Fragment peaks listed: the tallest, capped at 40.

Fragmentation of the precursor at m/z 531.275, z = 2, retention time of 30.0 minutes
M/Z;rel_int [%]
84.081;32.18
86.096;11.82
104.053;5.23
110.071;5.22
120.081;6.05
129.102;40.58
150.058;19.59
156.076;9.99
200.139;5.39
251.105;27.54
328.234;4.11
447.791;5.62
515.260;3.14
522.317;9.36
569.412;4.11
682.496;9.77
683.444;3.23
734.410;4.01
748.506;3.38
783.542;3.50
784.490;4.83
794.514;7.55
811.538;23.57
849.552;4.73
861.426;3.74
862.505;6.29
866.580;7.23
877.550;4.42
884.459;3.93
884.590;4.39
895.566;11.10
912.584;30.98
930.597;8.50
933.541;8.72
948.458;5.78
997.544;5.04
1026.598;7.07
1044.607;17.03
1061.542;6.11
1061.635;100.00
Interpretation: LSM(ox)AKPVYH (very likely)
Mods: oxidation on M3; Species: Homo sapiens; Measured neutral mass: 1060.535 Da
Fragment matches: 84.081 is K-17 immonium, 86.096 is L/I immonium, 104.053 is M immonium, 110.071 is H immonium, 156.076 is y1, 515.260 is y4, 861.426 is y7, 884.459 is y8-64, 948.458 is y8, 1061.542 is precursor
Another precursor seems to contribute: KAKKIIETM (2+), giving 150.058 is y1, 200.139 is b2, 251.105 is y2, 328.234 is b3, 569.412 is b5, 682.496 is b6, 734.410 is y6, 811.538 is b7, 862.505 is y7, 912.584 is b8, 933.541 is y8

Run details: The study covers Homo sapiens and Human immunodeficiency virus 1. Sample details: strain: CD4.221-C*12:02; material: B lymphoblastoid cells; treatment: HIV-1 NL4-3 infection; genotype: virus wild type; time: 3 days post infection; extract: HLA class I peptides (W6/32 immunoprecipitation); fraction: odd fraction pool. Digestion enzyme: none used. Note that the instrument was Q Exactive HF.